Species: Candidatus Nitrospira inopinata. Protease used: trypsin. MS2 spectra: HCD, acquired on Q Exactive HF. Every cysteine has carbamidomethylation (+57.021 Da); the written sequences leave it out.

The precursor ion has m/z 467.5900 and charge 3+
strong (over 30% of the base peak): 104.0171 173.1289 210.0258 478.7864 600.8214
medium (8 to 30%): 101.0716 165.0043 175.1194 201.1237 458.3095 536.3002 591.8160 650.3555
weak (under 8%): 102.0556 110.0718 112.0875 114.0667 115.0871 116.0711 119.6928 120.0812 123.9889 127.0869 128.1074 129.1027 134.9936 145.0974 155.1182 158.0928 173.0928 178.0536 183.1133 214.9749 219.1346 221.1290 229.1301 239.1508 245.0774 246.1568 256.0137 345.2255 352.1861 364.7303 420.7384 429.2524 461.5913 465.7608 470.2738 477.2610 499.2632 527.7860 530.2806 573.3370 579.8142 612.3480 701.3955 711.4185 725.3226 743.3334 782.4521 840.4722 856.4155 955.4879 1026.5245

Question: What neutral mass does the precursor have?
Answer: Neutral mass: 1399.748 Da; formula: (m/z − 1.00728) × 3.

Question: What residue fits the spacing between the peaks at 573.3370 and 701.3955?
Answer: Difference 128.0585, in line with glutamine (Q) (residue mass 128.0586).

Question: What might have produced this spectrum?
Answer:
* TVEDVRQDLVAR [very strong]

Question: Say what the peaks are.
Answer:
y1: 175.1194
y2: 246.1568
y3: 345.2255
y4: 458.3095
y5: 573.3370
y6: 701.3955
y7^2: 429.2524
y8^2: 478.7864
y9^2: 536.3002
y10^2: 600.8214
y11^2: 650.3555
b2: 201.1237
y1-NH3: 158.0928
y2-NH3: 229.1301
y7-NH3: 840.4722
y7-NH3^2: 420.7384
y8-NH3^2: 470.2738
y9-NH3^2: 527.7860
y10-H2O^2: 591.8160
b2-H2O: 183.1133
a2: 173.1289
int ED: 245.0774
int DVRQ: 499.2632
imm. Q: 101.0716
imm. E: 102.0556
imm. R-NH3: 112.0875

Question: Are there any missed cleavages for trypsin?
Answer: 1, C-terminal to R6.

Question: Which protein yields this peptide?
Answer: Uncharacterized protein (NITINOP_0409, A0A0S4KPX6), residues 98 to 109.